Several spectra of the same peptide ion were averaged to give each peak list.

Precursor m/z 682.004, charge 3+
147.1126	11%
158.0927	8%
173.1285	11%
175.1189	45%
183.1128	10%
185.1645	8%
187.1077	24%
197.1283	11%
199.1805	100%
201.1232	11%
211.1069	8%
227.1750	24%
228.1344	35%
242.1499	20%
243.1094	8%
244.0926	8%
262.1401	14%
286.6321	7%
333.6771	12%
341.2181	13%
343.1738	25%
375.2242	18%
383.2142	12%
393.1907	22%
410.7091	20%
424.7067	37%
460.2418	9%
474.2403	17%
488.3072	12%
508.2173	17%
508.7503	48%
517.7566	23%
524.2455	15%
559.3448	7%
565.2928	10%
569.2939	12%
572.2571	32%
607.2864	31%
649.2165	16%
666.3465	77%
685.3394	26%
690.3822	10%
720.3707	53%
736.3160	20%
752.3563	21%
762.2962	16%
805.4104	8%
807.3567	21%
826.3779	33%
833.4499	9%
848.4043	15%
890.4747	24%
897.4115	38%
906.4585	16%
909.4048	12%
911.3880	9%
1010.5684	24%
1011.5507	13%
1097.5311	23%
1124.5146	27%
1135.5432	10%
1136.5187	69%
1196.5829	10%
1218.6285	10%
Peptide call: DRYHLYVSLAC(cam)PWAHR [0.99]
PTMs: carbamidomethylation on C11
Bonds covered: 12 of 15
Protein: Glutathionyl-hydroquinone reductase YqjG (yqjG, P42620)
Protein positions: 53-68
Taxon: Escherichia coli
Order taken from the database: D1-Y3, A14-H15
Annotation: y5 at 666.3465 | b8-H2O++ at 508.7503 | y1 at 175.1189 | y7 at 897.4115 | b6++ at 424.7067 | y6 at 826.3779 | b4 at 572.2571 | b5 at 685.3394 | b5++ at 343.1738 | y9 at 1097.5311 | b8++ at 517.7566 | b7++ at 474.2403 | b6 at 848.4043 | y5++ at 333.6771 | y4 at 569.2939 | y3 at 383.2142 | b10 at 1218.6285 | b9-H2O++ at 565.2928 | y13++ at 805.4104 | y1-NH3 at 158.0927 | b4++ at 286.6321

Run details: Sample organism: Escherichia coli. Method used for fragmentation: HCD.